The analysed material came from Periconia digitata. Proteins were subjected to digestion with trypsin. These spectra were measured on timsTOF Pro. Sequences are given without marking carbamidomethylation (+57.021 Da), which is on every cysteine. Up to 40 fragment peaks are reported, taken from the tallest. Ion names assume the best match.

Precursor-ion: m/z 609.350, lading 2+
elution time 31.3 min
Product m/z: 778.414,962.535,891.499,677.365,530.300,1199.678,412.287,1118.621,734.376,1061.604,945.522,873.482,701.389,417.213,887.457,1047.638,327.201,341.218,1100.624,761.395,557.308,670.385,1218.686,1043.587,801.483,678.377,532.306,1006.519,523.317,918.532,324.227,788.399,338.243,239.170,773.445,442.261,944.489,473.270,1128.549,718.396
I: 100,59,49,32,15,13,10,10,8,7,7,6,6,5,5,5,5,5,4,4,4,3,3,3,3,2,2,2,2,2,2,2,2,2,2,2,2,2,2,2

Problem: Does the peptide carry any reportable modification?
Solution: Modifications to report: none.

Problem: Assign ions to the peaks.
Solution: 327.201: b4, 341.218: GVAL internal, 417.213: y3, 523.317: b6-H2O, 530.300: y4, 670.385: b7-H2O, 677.365: y5, 761.395: y6-NH3, 778.414: y6, 801.483: b8, 873.482: y7-H2O, 891.499: y7, 962.535: y8, 1043.587: b10, 1061.604: y9, 1100.624: y10-H2O, 1118.621: y10

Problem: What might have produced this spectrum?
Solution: VGVALTFIQNR
Probability: 99%

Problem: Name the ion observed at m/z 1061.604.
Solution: m/z 1061.604 is due to y9, that is, the last 9 residues (VALTFIQNR), charge 1+.